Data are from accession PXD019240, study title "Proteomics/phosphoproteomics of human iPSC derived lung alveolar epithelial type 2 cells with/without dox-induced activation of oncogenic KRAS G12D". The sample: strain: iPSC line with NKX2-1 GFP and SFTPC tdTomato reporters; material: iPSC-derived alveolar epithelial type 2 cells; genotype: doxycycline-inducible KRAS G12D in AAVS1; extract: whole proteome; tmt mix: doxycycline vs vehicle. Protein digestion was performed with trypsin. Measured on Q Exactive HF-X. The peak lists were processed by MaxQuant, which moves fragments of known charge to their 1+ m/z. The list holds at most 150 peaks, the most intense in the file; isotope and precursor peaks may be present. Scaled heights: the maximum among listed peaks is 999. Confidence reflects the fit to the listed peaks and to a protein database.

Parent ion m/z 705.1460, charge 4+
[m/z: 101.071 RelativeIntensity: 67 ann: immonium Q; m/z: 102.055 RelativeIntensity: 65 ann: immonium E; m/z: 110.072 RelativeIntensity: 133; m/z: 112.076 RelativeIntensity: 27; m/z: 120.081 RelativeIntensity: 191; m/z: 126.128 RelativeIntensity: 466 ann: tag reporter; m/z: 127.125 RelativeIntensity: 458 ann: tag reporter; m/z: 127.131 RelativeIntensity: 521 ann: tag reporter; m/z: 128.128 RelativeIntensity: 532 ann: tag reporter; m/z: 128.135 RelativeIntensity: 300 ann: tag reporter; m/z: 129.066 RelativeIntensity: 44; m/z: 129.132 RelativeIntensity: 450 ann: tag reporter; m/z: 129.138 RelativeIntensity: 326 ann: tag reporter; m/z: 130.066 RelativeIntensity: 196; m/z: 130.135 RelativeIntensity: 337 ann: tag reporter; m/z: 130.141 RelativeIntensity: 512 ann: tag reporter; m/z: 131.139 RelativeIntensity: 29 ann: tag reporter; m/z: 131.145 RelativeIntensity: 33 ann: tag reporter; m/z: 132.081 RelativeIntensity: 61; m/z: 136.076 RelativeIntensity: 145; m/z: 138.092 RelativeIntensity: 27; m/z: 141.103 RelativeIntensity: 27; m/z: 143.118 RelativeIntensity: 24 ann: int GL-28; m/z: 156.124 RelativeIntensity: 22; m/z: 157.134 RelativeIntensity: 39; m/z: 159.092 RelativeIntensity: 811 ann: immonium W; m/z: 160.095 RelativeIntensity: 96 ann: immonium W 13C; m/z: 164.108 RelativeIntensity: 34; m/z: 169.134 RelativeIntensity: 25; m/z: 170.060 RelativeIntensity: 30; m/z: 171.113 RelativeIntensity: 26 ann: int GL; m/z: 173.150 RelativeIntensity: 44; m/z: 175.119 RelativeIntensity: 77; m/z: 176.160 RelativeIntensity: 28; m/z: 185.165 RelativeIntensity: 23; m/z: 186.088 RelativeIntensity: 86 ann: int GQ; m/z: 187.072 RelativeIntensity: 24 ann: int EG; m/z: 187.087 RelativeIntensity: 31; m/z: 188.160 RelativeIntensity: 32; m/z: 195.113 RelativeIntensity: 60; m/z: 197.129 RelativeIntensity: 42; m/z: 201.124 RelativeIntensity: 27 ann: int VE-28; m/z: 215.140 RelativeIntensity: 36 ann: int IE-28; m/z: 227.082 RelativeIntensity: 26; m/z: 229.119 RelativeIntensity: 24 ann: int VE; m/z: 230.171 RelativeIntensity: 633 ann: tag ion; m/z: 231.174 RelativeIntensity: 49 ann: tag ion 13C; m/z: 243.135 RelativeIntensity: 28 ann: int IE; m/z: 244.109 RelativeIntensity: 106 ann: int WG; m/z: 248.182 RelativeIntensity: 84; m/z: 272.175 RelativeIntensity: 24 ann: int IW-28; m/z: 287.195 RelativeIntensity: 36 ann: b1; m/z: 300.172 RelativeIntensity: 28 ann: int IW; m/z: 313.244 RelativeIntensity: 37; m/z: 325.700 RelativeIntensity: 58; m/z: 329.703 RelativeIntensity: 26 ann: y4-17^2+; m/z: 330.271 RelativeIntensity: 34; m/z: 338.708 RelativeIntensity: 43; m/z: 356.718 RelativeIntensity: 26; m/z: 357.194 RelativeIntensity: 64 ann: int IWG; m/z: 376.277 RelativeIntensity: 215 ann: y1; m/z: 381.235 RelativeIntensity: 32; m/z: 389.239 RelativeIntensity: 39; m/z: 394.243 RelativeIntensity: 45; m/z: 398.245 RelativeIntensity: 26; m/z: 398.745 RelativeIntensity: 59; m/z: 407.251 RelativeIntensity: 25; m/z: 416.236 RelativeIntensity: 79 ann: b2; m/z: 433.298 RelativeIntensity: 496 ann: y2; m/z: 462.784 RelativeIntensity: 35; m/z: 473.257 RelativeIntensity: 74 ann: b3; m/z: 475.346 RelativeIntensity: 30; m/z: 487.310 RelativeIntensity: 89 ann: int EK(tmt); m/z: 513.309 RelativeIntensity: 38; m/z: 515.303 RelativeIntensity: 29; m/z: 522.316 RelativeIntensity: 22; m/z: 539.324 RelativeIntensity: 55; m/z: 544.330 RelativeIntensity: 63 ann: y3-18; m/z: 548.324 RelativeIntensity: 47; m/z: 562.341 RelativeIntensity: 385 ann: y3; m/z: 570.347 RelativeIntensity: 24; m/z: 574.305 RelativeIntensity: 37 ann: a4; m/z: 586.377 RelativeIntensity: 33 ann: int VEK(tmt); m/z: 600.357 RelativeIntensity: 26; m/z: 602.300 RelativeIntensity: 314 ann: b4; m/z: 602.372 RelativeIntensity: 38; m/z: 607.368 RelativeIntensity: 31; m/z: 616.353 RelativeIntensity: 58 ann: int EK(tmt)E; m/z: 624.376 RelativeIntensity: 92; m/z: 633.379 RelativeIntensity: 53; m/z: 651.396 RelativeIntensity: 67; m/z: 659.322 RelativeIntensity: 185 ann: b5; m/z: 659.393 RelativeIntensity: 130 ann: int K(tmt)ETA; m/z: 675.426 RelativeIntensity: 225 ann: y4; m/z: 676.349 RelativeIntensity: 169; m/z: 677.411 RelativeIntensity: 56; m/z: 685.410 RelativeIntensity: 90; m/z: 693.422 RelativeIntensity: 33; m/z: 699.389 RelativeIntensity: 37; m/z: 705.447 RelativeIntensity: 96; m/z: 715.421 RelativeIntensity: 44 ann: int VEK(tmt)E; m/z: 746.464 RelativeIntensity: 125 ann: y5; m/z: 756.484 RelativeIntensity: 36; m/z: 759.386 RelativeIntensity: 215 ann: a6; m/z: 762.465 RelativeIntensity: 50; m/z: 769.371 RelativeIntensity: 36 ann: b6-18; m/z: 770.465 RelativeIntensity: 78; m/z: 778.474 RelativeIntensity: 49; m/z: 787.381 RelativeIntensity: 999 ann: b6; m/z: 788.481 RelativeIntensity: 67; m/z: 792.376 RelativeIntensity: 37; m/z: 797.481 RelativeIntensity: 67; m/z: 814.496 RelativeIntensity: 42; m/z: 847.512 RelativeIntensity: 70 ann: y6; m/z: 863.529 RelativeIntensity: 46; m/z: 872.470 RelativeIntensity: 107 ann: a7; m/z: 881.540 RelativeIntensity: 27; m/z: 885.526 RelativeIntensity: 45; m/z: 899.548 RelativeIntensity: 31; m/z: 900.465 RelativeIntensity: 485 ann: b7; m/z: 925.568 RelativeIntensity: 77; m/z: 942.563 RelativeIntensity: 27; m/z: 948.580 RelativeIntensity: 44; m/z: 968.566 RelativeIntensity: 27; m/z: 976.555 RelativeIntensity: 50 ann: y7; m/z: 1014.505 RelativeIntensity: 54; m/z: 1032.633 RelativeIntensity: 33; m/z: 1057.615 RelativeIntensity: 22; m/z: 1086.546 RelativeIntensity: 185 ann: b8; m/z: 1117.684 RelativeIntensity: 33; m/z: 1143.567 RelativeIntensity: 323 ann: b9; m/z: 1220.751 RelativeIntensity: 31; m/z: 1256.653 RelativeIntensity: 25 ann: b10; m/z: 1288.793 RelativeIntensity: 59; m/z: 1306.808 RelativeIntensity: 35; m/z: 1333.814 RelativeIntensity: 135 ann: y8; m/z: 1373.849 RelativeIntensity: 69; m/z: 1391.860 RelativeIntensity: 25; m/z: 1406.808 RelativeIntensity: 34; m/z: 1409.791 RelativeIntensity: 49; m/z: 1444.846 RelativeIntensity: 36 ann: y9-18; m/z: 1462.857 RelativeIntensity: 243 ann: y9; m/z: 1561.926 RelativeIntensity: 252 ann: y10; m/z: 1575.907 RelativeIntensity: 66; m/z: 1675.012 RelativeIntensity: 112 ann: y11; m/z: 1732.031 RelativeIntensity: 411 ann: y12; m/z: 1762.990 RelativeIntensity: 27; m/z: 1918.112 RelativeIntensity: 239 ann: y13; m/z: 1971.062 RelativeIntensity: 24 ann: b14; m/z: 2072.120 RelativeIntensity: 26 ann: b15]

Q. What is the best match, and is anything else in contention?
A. (tmt)-GEGEGQIWGLVEK(tmt)ETAIEGK(tmt)
Estimated confidence: 99%
Other candidates: none